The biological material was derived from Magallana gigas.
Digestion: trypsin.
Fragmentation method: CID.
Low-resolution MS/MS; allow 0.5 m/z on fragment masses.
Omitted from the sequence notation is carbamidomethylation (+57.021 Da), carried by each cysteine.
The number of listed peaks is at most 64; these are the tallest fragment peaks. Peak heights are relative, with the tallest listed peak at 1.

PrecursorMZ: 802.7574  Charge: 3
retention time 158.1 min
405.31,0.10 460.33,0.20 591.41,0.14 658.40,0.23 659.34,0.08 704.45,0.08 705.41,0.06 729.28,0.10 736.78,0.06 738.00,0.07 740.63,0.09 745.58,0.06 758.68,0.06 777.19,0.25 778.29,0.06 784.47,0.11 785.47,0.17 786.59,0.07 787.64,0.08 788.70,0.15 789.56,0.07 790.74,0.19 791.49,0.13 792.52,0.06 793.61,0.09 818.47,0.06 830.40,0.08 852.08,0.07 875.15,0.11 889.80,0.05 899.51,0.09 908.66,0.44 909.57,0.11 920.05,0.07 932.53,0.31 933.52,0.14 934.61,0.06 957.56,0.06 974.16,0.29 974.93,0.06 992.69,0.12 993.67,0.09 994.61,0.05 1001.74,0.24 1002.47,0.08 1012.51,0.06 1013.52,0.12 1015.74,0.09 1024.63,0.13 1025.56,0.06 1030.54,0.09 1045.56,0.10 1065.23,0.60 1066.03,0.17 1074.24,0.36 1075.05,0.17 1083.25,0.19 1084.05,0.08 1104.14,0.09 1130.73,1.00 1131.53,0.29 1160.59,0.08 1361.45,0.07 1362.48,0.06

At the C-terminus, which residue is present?
K = lysine.

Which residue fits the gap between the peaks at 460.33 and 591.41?
With a residue mass of 131.04, methionine (M) matches the gap of 131.08.

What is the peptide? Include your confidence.
1) IQYPGVATSIESDINNLMTVLK: very strong, 99%

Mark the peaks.
| m/z | ion |
|---|---|
| 405.31 | b3 |
| 460.33 | y4 |
| 591.41 | y5 |
| 658.40 | b6 |
| 659.34 | b6 13C |
| 704.45 | y6 |
| 738.00 | b14^2 |
| 745.58 | y13^2 |
| 818.47 | y7 |
| 830.40 | b8 |
| 852.08 | b16^2 |
| 875.15 | y16^2 |
| 899.51 | b9-H2O or b17-H2O^2 |
| 908.66 | b17^2 |
| 932.53 | y8 |
| 933.52 | y8 13C |
| 974.16 | b18^2 |
| 992.69 | y19-H2O^2 |
| 1001.74 | y19^2 |
| 1012.51 | b10-H2O |
| 1013.52 | b10-NH3 |
| 1015.74 | b19-H2O^2 |
| 1024.63 | b19^2 |
| 1030.54 | b10 |
| 1045.56 | y9 |
| 1065.23 | b20-H2O^2 |
| 1074.24 | b20^2 |
| 1083.25 | y20^2 |
| 1130.73 | b21^2 |
| 1160.59 | y10 |